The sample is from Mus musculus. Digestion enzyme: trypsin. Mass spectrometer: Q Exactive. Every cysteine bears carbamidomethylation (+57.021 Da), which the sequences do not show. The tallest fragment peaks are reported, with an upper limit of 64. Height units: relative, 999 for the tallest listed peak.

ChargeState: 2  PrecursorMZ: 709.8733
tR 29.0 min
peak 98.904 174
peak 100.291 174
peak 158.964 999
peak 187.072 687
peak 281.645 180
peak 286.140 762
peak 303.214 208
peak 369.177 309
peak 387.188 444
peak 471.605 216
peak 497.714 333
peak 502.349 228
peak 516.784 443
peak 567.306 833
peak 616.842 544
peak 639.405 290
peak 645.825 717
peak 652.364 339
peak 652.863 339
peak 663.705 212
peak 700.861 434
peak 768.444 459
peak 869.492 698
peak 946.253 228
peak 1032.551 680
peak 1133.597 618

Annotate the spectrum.
187.072 [b2] | 286.140 [b3] | 303.214 [y2] | 369.177 [b4-H2O] | 387.188 [b4] | 502.349 [y4] | 516.784 [y8++] | 567.306 [y9++] | 616.842 [y10++] | 639.405 [y5] | 652.364 [y11++] | 652.863 [y11++ iso1] | 700.861 [precursor-H2O++] | 768.444 [y6] | 869.492 [y7] | 1032.551 [y8] | 1133.597 [y9]

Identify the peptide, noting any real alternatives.
DAVTYTEHAKRK 0.99

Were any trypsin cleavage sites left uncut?
2, C-terminal to K10 and R11.

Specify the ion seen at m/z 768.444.
The peak at m/z 768.444 is y6: the last 6 residues (EHAKRK), charge 1+.

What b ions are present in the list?
b2, b3 and b4.